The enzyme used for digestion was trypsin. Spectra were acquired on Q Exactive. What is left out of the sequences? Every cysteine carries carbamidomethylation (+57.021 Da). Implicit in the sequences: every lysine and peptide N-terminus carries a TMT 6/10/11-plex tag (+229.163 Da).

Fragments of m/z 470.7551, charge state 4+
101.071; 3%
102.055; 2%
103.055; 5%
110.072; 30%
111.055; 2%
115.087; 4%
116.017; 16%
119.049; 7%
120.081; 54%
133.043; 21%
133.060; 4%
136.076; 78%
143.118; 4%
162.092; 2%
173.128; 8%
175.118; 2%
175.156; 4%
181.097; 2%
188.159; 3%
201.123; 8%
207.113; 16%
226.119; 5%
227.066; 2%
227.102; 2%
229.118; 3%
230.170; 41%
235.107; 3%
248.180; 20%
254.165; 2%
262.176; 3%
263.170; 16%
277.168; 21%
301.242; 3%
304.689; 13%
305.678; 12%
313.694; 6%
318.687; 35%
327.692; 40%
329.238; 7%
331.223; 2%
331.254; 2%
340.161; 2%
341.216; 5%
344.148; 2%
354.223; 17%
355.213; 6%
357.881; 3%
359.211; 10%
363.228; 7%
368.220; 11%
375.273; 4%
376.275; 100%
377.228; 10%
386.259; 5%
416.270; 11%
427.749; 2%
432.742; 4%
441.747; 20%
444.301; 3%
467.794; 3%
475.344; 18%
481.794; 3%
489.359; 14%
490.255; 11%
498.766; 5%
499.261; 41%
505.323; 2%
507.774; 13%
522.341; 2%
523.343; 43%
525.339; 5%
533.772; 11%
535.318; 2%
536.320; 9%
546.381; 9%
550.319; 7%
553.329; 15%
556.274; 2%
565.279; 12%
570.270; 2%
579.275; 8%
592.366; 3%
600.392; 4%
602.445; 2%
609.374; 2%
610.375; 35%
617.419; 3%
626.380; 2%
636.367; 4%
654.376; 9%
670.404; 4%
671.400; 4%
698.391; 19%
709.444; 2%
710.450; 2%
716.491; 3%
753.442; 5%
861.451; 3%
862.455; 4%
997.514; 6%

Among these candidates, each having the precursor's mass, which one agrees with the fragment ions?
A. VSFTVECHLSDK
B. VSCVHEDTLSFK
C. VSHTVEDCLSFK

Result: C, VSHTVEDCLSFK.

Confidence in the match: 0.99
Peaks accounted for: 376.275 = y1; 523.343 = y2; 262.176 = y2²⁺; 610.375 = y3; 329.238 = b1; 416.270 = b2; 553.329 = b3; 277.168 = b3²⁺; 654.376 = b4; 327.692 = b4²⁺; 753.442 = b5; 377.228 = b5²⁺; 441.747 = b6²⁺; 997.514 = b7; 499.261 = b7²⁺; 579.275 = b8²⁺; 592.366 = y3-H2O; 535.318 = b3-H2O; 636.367 = b4-H2O; 318.687 = b4-H2O²⁺; 368.220 = b5-H2O²⁺; 432.742 = b6-H2O²⁺; 490.255 = b7-H2O²⁺; 570.270 = b8-H2O²⁺; 301.242 = a1; 525.339 = a3; 626.380 = a4; 173.128 = int TV-CO; 201.123 = int TV; 207.113 = int SF-CO; 229.118 = int VE; 235.107 = int SF; 102.055 = imm E; 110.072 = imm H; 120.081 = imm F; 133.043 = imm C(cam); 230.170 = cleaved tag
Likely co-fragmented peptide: ELPEYAVK/3 at m/z 469.61, with 475.344 = y2; 546.381 = y3; 698.391 = b4; 709.444 = y4; 861.451 = b5